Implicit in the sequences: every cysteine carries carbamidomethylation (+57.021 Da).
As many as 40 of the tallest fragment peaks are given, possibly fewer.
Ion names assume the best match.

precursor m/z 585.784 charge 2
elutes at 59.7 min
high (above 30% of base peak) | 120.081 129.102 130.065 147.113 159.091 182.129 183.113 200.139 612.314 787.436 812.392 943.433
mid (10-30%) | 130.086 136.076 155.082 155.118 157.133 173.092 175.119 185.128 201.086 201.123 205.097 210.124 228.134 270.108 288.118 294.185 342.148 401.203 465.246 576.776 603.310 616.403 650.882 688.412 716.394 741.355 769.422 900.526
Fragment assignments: 147.113 -> y1 | 465.246 -> y4 | 612.314 -> y5 | 741.355 -> y6 | 812.392 -> y7 | 943.433 -> y8 | 228.134 -> b2 | 129.102 -> y1-H2O | 130.086 -> y1-NH3 | 210.124 -> b2-H2O | 342.148 -> b3-NH3 | 200.139 -> a2 | 576.776 -> precursor-H2O++ | 173.092 -> internal AE-CO | 201.086 -> internal AE | 205.097 -> internal FG | 120.081 -> imm. F
Plausible peptides:
1) QVMAEFGNFK | almost certain
Backbone bonds with an ion: 6 of 9
Protein's organism: Fervidobacterium pennivorans
Precursor neutral mass: 1169.553 Da

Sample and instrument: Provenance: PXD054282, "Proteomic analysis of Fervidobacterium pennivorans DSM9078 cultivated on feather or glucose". The sample originates from Fervidobacterium pennivorans DSM 9078. Digestion of the proteins employed trypsin. Instrument used: Orbitrap Exploris 480.